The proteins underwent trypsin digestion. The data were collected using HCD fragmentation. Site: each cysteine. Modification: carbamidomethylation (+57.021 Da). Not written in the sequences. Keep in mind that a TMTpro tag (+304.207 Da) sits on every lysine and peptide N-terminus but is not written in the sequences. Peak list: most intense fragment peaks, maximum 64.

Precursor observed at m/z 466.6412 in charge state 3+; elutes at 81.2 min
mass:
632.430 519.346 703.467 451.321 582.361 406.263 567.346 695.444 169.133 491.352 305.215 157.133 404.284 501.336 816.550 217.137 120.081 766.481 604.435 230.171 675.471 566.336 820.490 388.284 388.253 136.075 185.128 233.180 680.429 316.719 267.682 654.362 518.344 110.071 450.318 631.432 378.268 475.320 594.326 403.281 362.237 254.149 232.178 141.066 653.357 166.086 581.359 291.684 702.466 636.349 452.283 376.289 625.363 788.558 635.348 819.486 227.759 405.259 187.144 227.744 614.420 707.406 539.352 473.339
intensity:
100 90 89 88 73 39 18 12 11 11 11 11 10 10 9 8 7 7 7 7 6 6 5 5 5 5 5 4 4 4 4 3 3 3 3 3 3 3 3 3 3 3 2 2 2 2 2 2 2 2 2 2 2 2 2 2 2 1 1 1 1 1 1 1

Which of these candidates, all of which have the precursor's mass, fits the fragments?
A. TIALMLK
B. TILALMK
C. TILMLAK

Option B. Matched b and y ions stand at 5 for A, 10 for B and 5 for C.

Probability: 0.99
Peak annotations: LA-CO internal (157.133), LA internal (185.128), y2^2 (291.684), tag ion (305.215), a1 (378.268), b1 (406.263), y1 (451.321), a2 (491.352), b2-H2O (501.336), b2 (519.346), y2 (582.361), a3 (604.435), b3-H2O (614.420), b3 (632.430), a4 (675.471), y3 (695.444), b4 (703.467), y4 (766.481), a5 (788.558), b5 (816.550)